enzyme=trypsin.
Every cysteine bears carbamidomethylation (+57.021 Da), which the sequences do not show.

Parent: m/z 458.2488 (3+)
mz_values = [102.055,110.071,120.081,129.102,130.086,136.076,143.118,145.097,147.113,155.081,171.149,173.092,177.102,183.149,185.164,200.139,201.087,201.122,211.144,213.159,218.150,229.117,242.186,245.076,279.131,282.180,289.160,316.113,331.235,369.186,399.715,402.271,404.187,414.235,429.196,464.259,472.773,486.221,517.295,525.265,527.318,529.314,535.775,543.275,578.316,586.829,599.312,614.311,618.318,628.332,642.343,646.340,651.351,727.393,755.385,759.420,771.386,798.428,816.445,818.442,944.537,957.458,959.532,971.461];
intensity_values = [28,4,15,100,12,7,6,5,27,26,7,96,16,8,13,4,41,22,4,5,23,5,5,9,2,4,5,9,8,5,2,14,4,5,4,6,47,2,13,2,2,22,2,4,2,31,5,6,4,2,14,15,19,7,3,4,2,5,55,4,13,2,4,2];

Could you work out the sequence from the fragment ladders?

Converting the precursor at m/z 458.2488 (3+) to neutral mass gives 1371.725 Da.

y series, reading in from the C-terminus, initial value water plus a proton (19.018):
y1 147.113: +128.095 = K
y2 218.150: +71.037 = A
y3 331.235: +113.085 = L/I
y4 402.271: +71.036 = A
y5 517.295: +115.024 = D
y6 646.340: +129.045 = E
y7 759.420: +113.080 = L/I
y8 816.445: +57.025 = G
y9 944.537: +128.092 = K
From: last y ion; to: whole peptide (MH+); difference: 428.19 = an unread stretch

b series, read from the N-terminus, starting from a proton (1.007):
b2 201.087: +200.080 = possibly A + E (order not shown)
b3 316.113: +115.026 = D
b4 429.196: +113.083 = L/I
b6 614.311: +185.115 = possibly G + K (order not shown)
b7 727.393: +113.082 = L/I
b9 971.461: +244.068 = possibly D + E (order not shown)

These singly charged ions give only part of the sequence: {200.080}DLKGLEDALAK. L is written for L/I.

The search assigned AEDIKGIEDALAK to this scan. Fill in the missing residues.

Gap 200.080 -> AE (200.080)
Calculated mass 1371.725 Da; observed 1371.725 Da.

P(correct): 99%
Peaks accounted for: 129.10 is y1-H2O, 173.09 is a2, 816.45 is y8, 472.77 is y9++, 201.09 is b2, 586.83 is y11++, 102.06 is imm(E), 147.11 is y1, 218.15 is y2, 529.31 is y10++, 201.12 is y2-NH3, 651.35 is y12++, 646.34 is y6, 642.34 is y12-H2O++, 402.27 is y4, 944.54 is y9, 517.30 is y5, 130.09 is y1-NH3, 316.11 is b3, 245.08 is ED internal, 331.24 is y3, 727.39 is b7, 464.26 is y9-NH3++, 614.31 is b6, 798.43 is y8-H2O, 242.19 is IK internal, 414.24 is DIKG internal, 229.12 is DI internal, 200.14 is y2-H2O, 759.42 is y7, 429.20 is b4, 971.46 is b9, 628.33 is y6-H2O, 578.32 is y11-NH3++
Likely interfering peptide: GFPIAMHTLDGGR (3+), giving 289.16 is y3, 404.19 is y4, 618.32 is y6, 957.46 is y9